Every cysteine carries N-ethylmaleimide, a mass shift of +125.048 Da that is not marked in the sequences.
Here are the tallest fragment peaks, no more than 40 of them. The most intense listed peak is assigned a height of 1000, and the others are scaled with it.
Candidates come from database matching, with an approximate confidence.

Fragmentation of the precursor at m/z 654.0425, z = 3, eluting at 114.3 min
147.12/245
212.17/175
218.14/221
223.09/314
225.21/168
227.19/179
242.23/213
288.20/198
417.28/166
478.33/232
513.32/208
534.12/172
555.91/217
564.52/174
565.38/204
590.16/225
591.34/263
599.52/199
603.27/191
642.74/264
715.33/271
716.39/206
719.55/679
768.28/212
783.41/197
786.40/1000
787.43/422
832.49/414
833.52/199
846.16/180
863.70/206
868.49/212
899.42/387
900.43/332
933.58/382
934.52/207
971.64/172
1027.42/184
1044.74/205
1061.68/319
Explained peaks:
147.12: y1+
218.14: y2+
478.33: y4+
591.34: y5+
719.55: y6+
832.49: y7+
933.58: y8+
1061.68: y9+
715.33: b6+
786.40: b7+
899.42: b8+
1027.42: b9+
555.91: b10-H2O++
787.43: b7+ isotope
833.52: y7+ isotope
934.52: y8+ isotope
Assignment: KEQLSEALQTIQLFLAK [0.99]
Calculated monoisotopic mass: 1959.1041 Da; Explained intensity: 53%; Cleavages seen: 10 of 16; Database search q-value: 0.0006; Protein: Dystonin (DST, Q03001); Precursor neutral mass: 1959.106 Da

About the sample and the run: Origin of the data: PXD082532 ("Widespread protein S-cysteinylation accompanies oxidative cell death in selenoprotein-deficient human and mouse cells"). Species in the dataset: Homo sapiens and Mus musculus. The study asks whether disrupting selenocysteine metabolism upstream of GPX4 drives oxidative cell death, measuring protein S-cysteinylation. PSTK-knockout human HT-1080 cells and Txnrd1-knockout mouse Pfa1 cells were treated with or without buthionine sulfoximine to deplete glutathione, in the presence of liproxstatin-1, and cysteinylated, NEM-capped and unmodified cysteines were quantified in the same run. Conditions of this sample: extract: in-gel tryptic digest. Digested with trypsin. Acquisition: HCD on Orbitrap Fusion Lumos. Fragment m/z values are accurate only to about 0.5.